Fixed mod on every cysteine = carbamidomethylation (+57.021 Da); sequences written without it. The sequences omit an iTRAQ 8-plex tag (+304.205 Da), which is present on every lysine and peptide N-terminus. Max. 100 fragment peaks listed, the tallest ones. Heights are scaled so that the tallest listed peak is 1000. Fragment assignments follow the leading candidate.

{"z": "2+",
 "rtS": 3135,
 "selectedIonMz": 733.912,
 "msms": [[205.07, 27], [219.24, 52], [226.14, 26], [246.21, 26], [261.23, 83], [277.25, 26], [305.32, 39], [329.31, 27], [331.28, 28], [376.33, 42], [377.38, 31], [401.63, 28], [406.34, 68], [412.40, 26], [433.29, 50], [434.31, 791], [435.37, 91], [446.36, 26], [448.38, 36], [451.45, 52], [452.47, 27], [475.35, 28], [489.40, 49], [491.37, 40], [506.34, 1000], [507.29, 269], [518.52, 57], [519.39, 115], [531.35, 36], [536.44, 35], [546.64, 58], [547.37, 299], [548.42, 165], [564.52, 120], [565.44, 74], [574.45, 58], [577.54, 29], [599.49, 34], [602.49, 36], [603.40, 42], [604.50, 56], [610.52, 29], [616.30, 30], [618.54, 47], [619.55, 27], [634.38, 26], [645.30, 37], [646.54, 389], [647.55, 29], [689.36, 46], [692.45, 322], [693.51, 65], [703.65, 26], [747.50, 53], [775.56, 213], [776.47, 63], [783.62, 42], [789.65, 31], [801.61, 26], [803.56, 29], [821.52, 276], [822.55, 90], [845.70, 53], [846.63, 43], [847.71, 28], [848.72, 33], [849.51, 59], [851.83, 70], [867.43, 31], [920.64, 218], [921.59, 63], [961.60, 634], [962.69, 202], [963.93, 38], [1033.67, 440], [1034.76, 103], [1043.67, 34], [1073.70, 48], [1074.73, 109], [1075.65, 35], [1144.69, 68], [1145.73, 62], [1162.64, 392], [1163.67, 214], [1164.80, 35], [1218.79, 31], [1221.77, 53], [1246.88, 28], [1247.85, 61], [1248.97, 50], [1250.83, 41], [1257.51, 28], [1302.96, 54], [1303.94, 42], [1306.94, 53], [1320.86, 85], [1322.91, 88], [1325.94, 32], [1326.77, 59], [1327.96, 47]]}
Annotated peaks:
- 246.21: y2
- 376.33: y3-NH3
- 406.34: a1
- 434.31: b1
- 435.37: b1 iso1
- 489.40: y4-NH3
- 506.34: y4
- 507.29: y4 iso1
- 519.39: a2
- 547.37: b2
- 603.40: y5-H2O
- 604.50: y5-NH3
- 618.54: a3
- 646.54: b3
- 647.55: b3 iso1
- 692.45: y6
- 693.51: y6 iso1
- 747.50: a4
- 775.56: b4
- 776.47: b4 iso1
- 803.56: y7-H2O
- 821.52: y7
- 822.55: y7 iso1
- 920.64: y8
- 921.59: y8 iso1
- 961.60: b6
- 962.69: b6 iso1
- 1033.67: y9
- 1034.76: y9 iso1
- 1074.73: b7
- 1075.65: b7 iso1
- 1221.77: b8
Best match: ELVEADLFAR, near certain, 99%
PTMs: only the fixed ones; Intensity explained: 64%; Bonds covered: 7 of 9; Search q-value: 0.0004; Neutral mass: 1465.809 Da

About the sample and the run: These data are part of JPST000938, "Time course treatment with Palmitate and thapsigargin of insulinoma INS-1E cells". The sample comes from Rattus rattus. Experimental condition: material: INS-1E insulinoma cells; strain: INS-1E. Protease for the digest: trypsin. Recorded with CID fragmentation (instrument: LTQ Orbitrap Velos). Fragment m/z values are accurate only to about 0.5.